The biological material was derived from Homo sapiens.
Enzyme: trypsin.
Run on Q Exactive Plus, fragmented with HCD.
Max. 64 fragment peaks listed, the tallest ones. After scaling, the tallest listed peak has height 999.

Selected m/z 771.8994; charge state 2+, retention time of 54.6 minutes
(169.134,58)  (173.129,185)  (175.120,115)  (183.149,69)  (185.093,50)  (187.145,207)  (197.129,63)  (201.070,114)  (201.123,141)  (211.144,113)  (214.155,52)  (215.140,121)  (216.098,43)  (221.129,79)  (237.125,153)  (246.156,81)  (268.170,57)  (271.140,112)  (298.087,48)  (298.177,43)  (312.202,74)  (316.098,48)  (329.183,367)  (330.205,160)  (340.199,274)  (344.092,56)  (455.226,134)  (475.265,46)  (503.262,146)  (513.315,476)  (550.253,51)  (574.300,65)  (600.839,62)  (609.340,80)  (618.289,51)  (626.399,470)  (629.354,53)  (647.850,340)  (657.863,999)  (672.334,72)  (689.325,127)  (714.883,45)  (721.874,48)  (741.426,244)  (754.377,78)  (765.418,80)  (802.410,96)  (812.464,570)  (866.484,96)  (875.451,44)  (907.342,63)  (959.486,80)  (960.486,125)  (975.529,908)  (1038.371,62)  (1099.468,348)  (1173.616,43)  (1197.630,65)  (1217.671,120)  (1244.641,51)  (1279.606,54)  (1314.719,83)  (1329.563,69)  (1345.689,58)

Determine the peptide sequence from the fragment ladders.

The precursor at m/z 771.8994 with charge 2+ has a neutral mass of 1541.784 Da.

From a start of water plus a proton (19.018), the y ions read from the C-terminal end:
y1 175.120: +156.102 = R
y2 246.156: +71.036 = A
y(n) 513.315: +267.159 = residues not identified by this step
y(n) 626.399: +113.084 = L/I
y(n) 741.426: +115.027 = D
y(n) 812.464: +71.038 = A
y(n) 975.529: +163.065 = Y
y(n) 1217.671: +242.142 = a gap consistent with E + L/I, or K + N
y(n) 1314.719: +97.048 = P
What remains between the final y ion and the whole peptide (MH+)? 228.07 = possibly N + N

These singly charged ions give only part of the sequence: {228.07}P{242.142}YADL{267.159}AR. Read L as L or I.

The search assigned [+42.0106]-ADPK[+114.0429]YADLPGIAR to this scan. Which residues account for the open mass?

Gap 228.07 -> [+42.0106]-AD (228.075)
Gap 242.142 -> K[+114.0429] (242.138)
Gap 267.159 -> PGI (267.158)
The peptide's calculated mass is 1541.784 Da.

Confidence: secure, 99%
Annotation: 175.12 is y1; 183.15 is internal LP-CO; 211.14 is internal LP; 246.16 is y2; 312.20 is internal PK[+114.0429]-CO; 340.20 is internal PK[+114.0429]; 455.23 is internal DPK[+114.0429]; 503.26 is internal PK[+114.0429]Y; 513.32 is y5; 574.30 is internal PK[+114.0429]YA; 609.34 is y10^2+; 618.29 is internal DPK[+114.0429]Y; 626.40 is y6; 657.86 is y11^2+; 689.33 is internal PK[+114.0429]YAD; 741.43 is y7; 802.41 is internal PK[+114.0429]YADL; 812.46 is y8; 975.53 is y9; 1217.67 is y10; 1314.72 is y11